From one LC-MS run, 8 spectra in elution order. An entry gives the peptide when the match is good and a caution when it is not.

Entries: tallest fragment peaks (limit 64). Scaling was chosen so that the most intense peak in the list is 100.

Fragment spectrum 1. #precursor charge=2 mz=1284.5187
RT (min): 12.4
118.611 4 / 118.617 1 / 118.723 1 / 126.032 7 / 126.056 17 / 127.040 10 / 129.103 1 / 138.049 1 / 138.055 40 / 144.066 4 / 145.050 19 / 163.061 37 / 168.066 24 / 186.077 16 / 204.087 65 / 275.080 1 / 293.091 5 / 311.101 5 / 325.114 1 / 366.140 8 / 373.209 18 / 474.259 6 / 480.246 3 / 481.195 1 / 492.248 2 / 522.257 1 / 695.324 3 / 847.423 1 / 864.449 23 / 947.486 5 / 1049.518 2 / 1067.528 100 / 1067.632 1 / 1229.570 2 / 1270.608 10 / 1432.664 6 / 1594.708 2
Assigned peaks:
129.103  y1-H2O
138.055  ox HexNAc fragment
144.066  ox HexNAc fragment
168.066  ox HexNAc-2H2O
186.077  ox HexNAc-H2O
204.087  ox HexNAc
366.140  ox HexHexNAc
373.209  y3
474.259  y4
492.248  b4
864.449  Y0
1067.528  Y1
1270.608  Y2
1432.664  Y3
1594.708  Y4
Top candidate: YN(HexNAc2Hex8)ITPEK as its M+1 isotope 0.90
PTMs: an N-glycan of composition HexNAc2Hex8 on N2; Formula: C103H167N11O63; Protein: Glucuronosyltransferase (A0A913XFZ6); Protein positions: 225-231

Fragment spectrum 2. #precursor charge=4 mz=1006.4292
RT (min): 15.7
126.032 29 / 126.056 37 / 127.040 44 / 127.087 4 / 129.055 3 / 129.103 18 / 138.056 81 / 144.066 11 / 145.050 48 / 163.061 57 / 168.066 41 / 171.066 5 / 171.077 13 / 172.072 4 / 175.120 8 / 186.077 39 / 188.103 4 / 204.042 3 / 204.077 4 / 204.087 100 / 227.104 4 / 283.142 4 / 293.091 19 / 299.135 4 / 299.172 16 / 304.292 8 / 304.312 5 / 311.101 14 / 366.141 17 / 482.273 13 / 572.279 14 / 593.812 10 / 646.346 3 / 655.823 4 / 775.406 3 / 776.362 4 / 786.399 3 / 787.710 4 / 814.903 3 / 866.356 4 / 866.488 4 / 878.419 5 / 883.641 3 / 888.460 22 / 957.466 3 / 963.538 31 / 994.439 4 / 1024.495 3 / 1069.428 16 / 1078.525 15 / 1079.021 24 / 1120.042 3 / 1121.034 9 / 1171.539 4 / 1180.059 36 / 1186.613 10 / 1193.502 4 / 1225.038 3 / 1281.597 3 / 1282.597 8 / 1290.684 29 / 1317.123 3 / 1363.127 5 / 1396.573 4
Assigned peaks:
138.056  ox HexNAc fragment
144.066  ox HexNAc fragment
168.066  ox HexNAc-2H2O
175.120  y1
186.077  ox HexNAc-H2O
204.087  ox HexNAc
227.104  int(PE)
366.141  ox HexHexNAc
482.273  y9(2+)
866.356  b7
866.488  y8
963.538  y9
1078.525  Y0(2+)
1079.021  Y0(2+)+i
1180.059  Y1(2+)
1193.502  b10
1281.597  Y2(2+)
1290.684  y12
Top candidate: KEYN(HexNAc6Hex4)ESDPETPGPTSHIVR 0.90
PTMs: an N-glycan of composition HexNAc6Hex4 on N4; Formula: C164H260N32O84; Protein: FZ domain-containing protein (A0A913YZH1); Protein positions: 202-220

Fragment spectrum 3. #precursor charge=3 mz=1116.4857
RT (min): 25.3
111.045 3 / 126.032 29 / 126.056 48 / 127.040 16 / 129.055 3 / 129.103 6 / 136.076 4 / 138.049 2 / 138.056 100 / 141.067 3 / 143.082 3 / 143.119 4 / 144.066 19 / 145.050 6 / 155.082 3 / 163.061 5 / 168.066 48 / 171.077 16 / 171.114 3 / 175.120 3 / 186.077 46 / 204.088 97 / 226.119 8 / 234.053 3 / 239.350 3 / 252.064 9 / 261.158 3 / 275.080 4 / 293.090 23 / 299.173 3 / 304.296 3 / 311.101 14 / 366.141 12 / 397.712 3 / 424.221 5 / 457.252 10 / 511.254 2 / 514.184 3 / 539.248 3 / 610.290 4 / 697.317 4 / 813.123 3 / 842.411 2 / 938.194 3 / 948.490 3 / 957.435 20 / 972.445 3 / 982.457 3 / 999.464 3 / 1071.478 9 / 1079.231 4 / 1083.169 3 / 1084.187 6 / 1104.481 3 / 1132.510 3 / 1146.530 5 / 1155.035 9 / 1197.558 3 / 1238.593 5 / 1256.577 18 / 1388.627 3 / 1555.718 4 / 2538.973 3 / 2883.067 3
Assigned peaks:
129.103  y1-H2O
136.076  immonium Y
138.056  ox HexNAc fragment
144.066  ox HexNAc fragment
168.066  ox HexNAc-2H2O
186.077  ox HexNAc-H2O
204.088  ox HexNAc
261.158  y2
366.141  ox HexHexNAc
424.221  y3
539.248  y4
610.290  y5
697.317  y6
957.435  y8
1071.478  y9
1155.035  Y0(2+)
1256.577  Y1(2+)
Top candidate: ITNQTHTDDLVNPYSADYNK plus an N-glycan near 1038 Da; its composition is open 0.90

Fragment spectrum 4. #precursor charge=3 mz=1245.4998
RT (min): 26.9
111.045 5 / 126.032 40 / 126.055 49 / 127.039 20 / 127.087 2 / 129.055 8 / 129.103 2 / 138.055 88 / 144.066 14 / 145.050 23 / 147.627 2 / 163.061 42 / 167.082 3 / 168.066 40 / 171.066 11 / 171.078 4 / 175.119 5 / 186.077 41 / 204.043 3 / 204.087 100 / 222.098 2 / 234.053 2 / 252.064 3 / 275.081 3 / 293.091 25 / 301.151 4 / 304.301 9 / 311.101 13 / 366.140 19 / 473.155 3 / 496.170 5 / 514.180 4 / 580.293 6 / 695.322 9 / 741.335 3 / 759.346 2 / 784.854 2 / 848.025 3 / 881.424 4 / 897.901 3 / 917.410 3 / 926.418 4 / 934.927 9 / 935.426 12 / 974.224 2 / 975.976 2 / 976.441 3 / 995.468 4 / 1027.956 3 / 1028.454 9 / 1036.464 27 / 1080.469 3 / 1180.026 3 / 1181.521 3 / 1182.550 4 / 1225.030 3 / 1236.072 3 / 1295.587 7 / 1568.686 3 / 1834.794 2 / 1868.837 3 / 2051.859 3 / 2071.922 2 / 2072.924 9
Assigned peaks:
138.055  ox HexNAc fragment
144.066  ox HexNAc fragment
168.066  ox HexNAc-2H2O
175.119  y1
186.077  ox HexNAc-H2O
204.087  ox HexNAc
301.151  b3
366.140  ox HexHexNAc
580.293  y5
695.322  y6
741.335  y12(2+)
784.854  y13(2+)
881.424  y8
934.927  Y0(2+)
935.426  Y0(2+)+i
995.468  y9
1036.464  Y1(2+)
1295.587  y11
1568.686  y13
1868.837  Y0
2071.922  Y1
2072.924  Y1+i
Top candidate: SN(HexNAc2Hex9)VSWNWNSVDNGPHR as its M+1 isotope 0.90
PTMs: an N-glycan of composition HexNAc2Hex9 on N2; Formula: C150H229N29O81

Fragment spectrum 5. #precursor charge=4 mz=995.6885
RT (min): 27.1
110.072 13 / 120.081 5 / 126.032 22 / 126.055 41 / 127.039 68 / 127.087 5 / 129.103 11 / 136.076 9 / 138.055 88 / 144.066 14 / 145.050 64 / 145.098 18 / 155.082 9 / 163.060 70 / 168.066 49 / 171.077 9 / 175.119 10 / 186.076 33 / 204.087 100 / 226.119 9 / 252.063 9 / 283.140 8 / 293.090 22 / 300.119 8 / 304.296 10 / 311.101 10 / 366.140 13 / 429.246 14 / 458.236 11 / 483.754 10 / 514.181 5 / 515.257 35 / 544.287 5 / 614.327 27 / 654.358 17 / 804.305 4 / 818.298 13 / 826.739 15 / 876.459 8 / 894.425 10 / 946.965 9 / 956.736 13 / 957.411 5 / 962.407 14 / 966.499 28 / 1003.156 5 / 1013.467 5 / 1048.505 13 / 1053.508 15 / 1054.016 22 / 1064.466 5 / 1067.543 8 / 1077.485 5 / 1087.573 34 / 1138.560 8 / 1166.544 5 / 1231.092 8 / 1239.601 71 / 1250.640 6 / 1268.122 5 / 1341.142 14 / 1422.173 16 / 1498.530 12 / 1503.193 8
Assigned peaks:
110.072  immonium H
120.081  immonium F
129.103  y1-H2O
138.055  ox HexNAc fragment
144.066  ox HexNAc fragment
145.098  y3(2+)
168.066  ox HexNAc-2H2O
186.076  ox HexNAc-H2O
204.087  ox HexNAc
366.140  ox HexHexNAc
483.754  y9(2+)
826.739  Y1(3+)
894.425  Y2(3+)
966.499  y9
1067.543  y10
1239.601  Y1(2+)
1341.142  Y2(2+)
1422.173  Y3(2+)
1503.193  Y4(2+)
Top candidate: RGDN(HexNAc6Hex3)MTSVISFTPHEQVSAAK 0.90
PTMs: an N-glycan of composition HexNAc6Hex3 on N4; Formula: C162H263N35O78S; Protein: MD-2-related lipid-recognition domain-containing protein (A0A913XPE1); Protein positions: 51-71

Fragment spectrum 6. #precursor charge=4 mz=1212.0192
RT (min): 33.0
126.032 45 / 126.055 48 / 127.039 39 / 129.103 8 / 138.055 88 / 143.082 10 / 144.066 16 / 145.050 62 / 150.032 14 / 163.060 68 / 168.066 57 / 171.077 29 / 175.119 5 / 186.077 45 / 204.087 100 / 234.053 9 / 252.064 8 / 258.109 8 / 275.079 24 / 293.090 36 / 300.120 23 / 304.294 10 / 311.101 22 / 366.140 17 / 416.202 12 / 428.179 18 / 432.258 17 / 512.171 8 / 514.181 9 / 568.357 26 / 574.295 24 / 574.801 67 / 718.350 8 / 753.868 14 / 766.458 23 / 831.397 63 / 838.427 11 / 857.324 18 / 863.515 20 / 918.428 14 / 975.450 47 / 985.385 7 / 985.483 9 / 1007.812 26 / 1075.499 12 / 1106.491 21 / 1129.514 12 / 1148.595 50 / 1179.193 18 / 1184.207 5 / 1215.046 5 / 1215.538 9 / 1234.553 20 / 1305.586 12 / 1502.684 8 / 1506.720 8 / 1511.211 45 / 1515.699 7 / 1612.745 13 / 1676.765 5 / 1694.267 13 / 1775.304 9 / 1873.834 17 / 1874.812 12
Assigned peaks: -
Top candidate: no peptide assigned

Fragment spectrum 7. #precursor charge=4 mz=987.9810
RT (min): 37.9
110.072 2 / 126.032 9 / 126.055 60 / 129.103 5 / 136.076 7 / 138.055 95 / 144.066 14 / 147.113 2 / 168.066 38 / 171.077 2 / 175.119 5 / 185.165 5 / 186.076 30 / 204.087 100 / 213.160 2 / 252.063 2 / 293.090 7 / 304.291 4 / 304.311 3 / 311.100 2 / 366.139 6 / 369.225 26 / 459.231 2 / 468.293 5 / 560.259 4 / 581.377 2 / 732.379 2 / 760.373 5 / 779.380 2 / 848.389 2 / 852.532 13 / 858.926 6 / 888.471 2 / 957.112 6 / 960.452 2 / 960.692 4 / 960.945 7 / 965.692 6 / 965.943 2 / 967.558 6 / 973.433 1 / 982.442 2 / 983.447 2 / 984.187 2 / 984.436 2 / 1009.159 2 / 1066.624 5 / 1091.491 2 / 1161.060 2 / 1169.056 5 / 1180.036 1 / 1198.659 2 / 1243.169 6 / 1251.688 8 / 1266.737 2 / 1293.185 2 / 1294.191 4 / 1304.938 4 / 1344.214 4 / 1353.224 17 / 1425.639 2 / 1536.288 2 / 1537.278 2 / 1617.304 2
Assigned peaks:
110.072  immonium H
136.076  immonium Y
138.055  ox HexNAc fragment
144.066  ox HexNAc fragment
168.066  ox HexNAc-2H2O
175.119  y1
185.165  int(LV-CO)
186.076  ox HexNAc-H2O
204.087  ox HexNAc
213.160  int(LV)
366.139  ox HexHexNAc
369.225  y3
468.293  y4
560.259  b5
581.377  y5
732.379  a7
760.373  b7
852.532  y8
888.471  b8
967.558  y9
1066.624  y10
1251.688  Y0(2+)
1266.737  y12
1353.224  Y1(2+)
Top candidate: HGDHLTVKYNASLVDGTLLVPPR carrying about 1445 Da of N-glycan of unsettled composition, taking the precursor as the M+2 isotope peak 0.90

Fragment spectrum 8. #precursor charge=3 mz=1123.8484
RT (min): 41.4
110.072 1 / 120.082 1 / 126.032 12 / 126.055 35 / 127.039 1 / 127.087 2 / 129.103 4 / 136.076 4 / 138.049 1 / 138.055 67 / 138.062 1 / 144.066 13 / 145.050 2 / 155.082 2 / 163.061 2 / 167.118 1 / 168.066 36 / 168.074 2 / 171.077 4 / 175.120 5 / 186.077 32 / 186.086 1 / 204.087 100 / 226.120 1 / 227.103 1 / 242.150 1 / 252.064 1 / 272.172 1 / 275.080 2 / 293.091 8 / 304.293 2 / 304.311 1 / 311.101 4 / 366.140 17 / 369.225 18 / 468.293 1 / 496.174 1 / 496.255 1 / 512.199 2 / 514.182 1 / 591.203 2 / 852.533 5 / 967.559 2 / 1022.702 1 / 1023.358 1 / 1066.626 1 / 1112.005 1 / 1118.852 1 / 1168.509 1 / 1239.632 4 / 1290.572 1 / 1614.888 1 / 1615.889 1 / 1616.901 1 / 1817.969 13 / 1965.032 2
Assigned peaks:
136.076  immonium Y
138.055  ox HexNAc fragment
144.066  ox HexNAc fragment
168.066  ox HexNAc-2H2O
175.120  y1
186.077  ox HexNAc-H2O
186.086  int(NA)
204.087  ox HexNAc
272.172  y2
366.140  ox HexHexNAc
369.225  y3
468.293  y4
512.199  ox HexHexNAcFuc
852.533  y8
967.559  y9
1066.626  y10
1614.888  Y0
1615.889  Y0+i
1616.901  Y0+2i
1817.969  Y1
Top candidate: YNASLVDGTLLVPPR with an N-glycan of about 1753 Da, composition not settled, taking the precursor as the M+2 isotope peak 0.90

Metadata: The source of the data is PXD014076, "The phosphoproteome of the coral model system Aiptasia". The sample material stems from Exaiptasia diaphana. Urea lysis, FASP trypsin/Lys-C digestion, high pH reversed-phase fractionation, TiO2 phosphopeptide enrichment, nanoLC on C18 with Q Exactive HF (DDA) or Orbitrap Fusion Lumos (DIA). The sample: material: whole anemones; extract: TiO2 phosphopeptide enrichment after high pH fractionation. Proteins were cut into peptides with trypsin. Fragmentation was carried out by HCD.